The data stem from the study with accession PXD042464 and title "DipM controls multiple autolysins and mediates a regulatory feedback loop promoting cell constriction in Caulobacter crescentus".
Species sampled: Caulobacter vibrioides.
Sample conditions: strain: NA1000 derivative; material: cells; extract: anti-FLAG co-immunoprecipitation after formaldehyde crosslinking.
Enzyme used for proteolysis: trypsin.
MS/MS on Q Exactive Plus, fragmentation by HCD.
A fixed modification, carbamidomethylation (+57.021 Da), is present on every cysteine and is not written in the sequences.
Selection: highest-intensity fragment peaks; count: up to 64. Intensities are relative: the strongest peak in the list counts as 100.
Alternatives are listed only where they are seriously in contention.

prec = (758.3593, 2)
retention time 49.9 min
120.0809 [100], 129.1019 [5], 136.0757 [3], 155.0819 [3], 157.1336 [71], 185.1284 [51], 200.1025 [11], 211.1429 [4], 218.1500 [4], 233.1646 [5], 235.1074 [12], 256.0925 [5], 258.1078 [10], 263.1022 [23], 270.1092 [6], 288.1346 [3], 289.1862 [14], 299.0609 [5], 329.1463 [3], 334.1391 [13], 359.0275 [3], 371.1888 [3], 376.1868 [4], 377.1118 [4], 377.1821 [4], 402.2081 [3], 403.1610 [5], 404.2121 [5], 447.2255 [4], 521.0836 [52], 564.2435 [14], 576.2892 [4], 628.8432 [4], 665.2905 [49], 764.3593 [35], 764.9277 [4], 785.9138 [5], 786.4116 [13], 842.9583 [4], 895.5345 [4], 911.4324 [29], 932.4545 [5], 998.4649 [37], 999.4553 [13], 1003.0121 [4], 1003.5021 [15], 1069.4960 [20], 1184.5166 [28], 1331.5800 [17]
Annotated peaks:
  218.1500 y2
  289.1862 y3
  404.2121 y4
  564.2435 y5
  665.2905 y6
  764.3593 y7
  911.4324 y8
  998.4649 y9
  1069.4960 y10
  1184.5166 y11
  1331.5800 y12
  185.1284 b2
  447.2255 b4
  129.1019 y1-H2O
  157.1336 a2
  235.1074 int. SF
  258.1078 int. DAA
  263.1022 int. FD
  334.1391 int. FDA
  376.1868 int. LFD
  377.1118 int. TCD
  120.0809 immonium F
Candidates, best first:
* ALFDASFVTCDAAK - near certain, 99%
Elemental formula: C67H102N16O22S
Protein match: DUF4440 domain-containing protein (CCNA_00934, A0A0H3C5Z6)
Protein positions: 51-64
Taxon: Caulobacter vibrioides
Order not shown by the fragments: A1-L2, A13-K14